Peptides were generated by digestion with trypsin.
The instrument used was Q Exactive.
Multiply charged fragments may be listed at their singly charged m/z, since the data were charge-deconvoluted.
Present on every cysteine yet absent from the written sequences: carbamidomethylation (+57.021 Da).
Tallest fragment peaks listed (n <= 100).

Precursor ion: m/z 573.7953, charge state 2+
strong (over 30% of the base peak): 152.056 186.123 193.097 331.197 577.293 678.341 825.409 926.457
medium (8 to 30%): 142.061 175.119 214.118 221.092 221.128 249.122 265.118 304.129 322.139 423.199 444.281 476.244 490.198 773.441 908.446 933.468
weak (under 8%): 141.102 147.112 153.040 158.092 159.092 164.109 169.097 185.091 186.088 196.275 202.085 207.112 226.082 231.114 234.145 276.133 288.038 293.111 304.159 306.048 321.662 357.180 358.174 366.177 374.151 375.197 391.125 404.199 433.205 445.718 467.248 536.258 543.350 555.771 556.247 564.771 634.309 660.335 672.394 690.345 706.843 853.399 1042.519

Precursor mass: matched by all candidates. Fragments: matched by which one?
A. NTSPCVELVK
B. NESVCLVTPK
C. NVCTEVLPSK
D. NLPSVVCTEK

C
Looking at matched b and y ions, we get 1 for A, 2 for B, 10 for C and 1 for D.

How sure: near certain
Matched peaks: 147.112 (y1), 234.145 (y2), 331.197 (y3), 444.281 (y4), 543.350 (y5), 672.394 (y6), 773.441 (y7), 933.468 (y8), 214.118 (b2), 374.151 (b3), 186.123 (a2), 391.125 (int CTE), 490.198 (int VCTE)